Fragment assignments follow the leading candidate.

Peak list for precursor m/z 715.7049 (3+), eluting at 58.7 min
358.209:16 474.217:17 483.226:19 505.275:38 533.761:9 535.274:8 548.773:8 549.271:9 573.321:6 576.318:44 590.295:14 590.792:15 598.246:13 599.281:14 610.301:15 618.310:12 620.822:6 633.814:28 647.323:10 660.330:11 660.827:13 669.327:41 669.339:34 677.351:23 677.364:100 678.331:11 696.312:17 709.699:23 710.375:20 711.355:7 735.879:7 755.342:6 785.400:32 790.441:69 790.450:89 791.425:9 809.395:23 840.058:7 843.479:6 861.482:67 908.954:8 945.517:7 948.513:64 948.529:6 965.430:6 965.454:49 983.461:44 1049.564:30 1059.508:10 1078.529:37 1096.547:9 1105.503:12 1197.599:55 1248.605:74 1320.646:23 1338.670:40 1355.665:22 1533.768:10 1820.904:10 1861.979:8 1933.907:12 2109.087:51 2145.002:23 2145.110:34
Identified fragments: {"y6": 677.36, "y7": 790.44, "y8": 861.48, "y9": 948.51, "b12": 1197.60, "b10-H2O": 965.45, "b10": 983.46, "y5": 576.32, "b14-H2O^2": 669.33, "y4": 505.28, "b11-H2O": 1078.53, "precursor": 2145.11, "b16^2": 785.40, "y10": 1049.56, "b13-H2O^2": 633.81, "b8": 809.40, "precursor-H2O^3": 709.70, "b14": 1355.67, "b10-H2O^2": 483.23, "b7": 696.31, "y3": 358.21, "b12-H2O^2 isotope": 590.79, "b12-H2O^2": 590.30, "y6-NH3": 660.33, "b14^2": 678.33, "b11^2 isotope": 549.27, "b11": 1096.55, "b11^2": 548.77, "y11-NH3^2": 573.32, "y8-H2O": 843.48}
Peptide candidates: {"SAHPM[Oxidation]GVLSSLTSALTAFNPK": 0.99}
Precursor error: -0.3 ppm
Intensity explained: 60%
Cleavages seen: 11 of 20
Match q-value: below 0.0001
Precursor neutral mass: 2144.093 Da

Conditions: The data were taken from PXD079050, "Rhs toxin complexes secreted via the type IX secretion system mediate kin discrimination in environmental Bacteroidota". The material is from Chryseobacterium nematophagum. Sample conditions: material: culture supernatant (secreted proteins); time: overnight culture; extract: TCA precipitation. The peptides result from digestion with trypsin. Data acquired on timsTOF HT.